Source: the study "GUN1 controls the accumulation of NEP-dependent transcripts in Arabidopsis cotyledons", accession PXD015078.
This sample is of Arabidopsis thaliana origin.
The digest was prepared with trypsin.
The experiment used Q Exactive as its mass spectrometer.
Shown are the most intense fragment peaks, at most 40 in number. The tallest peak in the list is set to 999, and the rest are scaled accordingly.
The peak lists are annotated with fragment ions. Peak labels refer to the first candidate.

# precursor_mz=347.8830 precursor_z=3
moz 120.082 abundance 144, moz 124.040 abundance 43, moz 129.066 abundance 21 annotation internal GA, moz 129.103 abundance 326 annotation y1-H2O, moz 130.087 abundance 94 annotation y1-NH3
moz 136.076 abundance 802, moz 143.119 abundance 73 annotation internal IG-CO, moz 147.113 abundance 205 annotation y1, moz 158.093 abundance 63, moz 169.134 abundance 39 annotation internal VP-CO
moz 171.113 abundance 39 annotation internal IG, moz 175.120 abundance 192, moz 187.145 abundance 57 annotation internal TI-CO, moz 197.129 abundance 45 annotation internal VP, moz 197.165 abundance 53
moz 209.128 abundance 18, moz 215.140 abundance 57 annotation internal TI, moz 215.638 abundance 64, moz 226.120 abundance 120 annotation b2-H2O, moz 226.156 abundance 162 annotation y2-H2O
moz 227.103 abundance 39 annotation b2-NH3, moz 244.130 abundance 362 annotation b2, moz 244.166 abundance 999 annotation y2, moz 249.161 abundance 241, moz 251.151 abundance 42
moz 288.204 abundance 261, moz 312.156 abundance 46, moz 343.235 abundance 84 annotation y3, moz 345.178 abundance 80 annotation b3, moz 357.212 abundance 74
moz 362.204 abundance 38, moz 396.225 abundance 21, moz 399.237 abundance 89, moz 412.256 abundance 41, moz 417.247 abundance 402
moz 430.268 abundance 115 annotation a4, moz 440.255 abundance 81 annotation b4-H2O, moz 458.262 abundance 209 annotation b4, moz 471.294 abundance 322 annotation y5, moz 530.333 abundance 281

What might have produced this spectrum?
{"KDTIIGAVPK": 0.99}

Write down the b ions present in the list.
b2, b3 and b4.